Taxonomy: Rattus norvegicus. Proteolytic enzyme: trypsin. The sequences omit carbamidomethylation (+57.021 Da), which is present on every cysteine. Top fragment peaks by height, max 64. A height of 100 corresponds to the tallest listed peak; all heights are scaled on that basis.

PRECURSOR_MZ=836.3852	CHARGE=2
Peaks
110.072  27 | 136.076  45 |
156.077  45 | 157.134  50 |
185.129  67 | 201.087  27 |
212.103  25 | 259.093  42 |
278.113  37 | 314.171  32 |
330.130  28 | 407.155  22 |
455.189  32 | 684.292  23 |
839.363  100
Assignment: LAEEYNIPNENTQH - 0.85 or something unlisted - 0.15
Modified residues: none
Elemental formula: C71H106N20O27
Explained intensity: 100%
Backbone bonds with an ion: 4 of 13
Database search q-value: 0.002
From protein: Odorant-binding protein (Obp1f, P08937)
Species: Rattus norvegicus
Measured neutral mass: 1670.756 Da
Cleavage: one end was not made by the enzyme
Peak assignments: y7 = 839.363; b2 = 185.129; a2 = 157.134; y1 = 156.077; Y immonium = 136.076; internal EE = 259.093; internal YN = 278.113; b3 = 314.171; internal PNEN = 455.189; internal AEE = 330.130; internal AE = 201.087; H immonium = 110.072; internal PN = 212.103; internal PNENTQ = 684.292; internal EYN = 407.155